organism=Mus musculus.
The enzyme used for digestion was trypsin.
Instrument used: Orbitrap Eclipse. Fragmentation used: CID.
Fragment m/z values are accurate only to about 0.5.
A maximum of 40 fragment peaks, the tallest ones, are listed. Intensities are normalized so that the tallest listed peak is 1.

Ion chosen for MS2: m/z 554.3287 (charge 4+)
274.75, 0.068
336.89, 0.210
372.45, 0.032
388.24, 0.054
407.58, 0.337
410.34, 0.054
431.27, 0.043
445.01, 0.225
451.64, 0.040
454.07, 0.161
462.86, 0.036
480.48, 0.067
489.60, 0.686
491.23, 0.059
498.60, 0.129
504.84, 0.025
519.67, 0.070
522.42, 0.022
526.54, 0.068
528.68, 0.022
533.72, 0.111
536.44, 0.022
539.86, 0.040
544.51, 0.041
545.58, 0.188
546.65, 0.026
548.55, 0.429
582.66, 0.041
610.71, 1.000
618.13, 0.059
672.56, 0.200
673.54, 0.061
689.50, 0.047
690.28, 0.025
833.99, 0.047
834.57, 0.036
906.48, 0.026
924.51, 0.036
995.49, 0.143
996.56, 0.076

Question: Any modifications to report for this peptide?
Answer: Yes, list a TMTpro tag on the N-terminus, a TMTpro tag on K11 and a TMTpro tag on K13.

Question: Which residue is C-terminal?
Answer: K, lysine.

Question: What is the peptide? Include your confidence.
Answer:
* (+304.21)-TENSTSAPAAK(+304.21)PK(+304.21): firm

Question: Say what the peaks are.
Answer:
| m/z | ion |
|---|---|
| 610.71 | y6++ |
| 489.60 | b7-H2O++ |
| 548.55 | y2 |
| 407.58 | y6+++ |
| 454.07 | b6-H2O++ or y8-H2O+++ |
| 995.49 | b7 |
| 498.60 | b7++ |
| 996.56 | b7 isotope |
| 274.75 | y2++ |
| 526.54 | y4++ |
| 689.50 | y8++ |
| 833.99 | b11++ |
| 462.86 | b6++ |
| 924.51 | b6 |
| 906.48 | b6-H2O |

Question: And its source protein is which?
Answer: Histone H1.0 (H1-0, P10922), residues 2 to 14 (other genes whose proteins hold it: 1).

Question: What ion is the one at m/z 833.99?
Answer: Assignment for m/z 833.99: b11++, i.e. the first 11 residues (TENSTSAPAAK), charge 2+.

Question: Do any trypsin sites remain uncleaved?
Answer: None.

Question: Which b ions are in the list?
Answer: b6, b7 and b11.